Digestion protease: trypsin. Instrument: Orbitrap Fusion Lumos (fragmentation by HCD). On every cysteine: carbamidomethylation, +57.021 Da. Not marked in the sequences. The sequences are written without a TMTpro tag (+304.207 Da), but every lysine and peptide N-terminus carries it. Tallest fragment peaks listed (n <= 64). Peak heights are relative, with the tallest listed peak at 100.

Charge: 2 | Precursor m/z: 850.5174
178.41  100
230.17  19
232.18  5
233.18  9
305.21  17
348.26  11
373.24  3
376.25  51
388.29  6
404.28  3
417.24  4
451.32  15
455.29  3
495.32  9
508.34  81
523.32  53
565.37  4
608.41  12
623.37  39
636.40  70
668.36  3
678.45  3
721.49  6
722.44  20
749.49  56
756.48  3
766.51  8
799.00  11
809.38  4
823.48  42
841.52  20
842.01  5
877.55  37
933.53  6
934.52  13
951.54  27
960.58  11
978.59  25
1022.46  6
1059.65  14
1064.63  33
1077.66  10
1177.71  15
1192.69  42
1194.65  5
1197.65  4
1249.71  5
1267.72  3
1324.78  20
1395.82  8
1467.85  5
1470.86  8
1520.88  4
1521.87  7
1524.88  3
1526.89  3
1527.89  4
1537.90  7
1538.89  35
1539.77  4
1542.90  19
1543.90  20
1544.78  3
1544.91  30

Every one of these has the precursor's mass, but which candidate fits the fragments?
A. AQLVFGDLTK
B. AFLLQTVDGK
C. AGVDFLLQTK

B, AFLLQTVDGK.

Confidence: firm, 99%
What each peak is: 305.21 tag ion, 348.26 a1, 376.25 b1, 451.32 y1, 495.32 a2, 508.34 y2, 523.32 b2, 608.41 a3, 623.37 y3, 636.40 b3, 721.49 a4, 722.44 y4, 749.49 b4, 823.48 y5, 842.01 precursor-NH3(2+), 877.55 b5, 933.53 y6-H2O, 934.52 y6-NH3, 951.54 y6, 960.58 b6-H2O, 978.59 b6, 1059.65 b7-H2O, 1064.63 y7, 1077.66 b7, 1177.71 y8, 1192.69 b8, 1249.71 b9, 1324.78 y9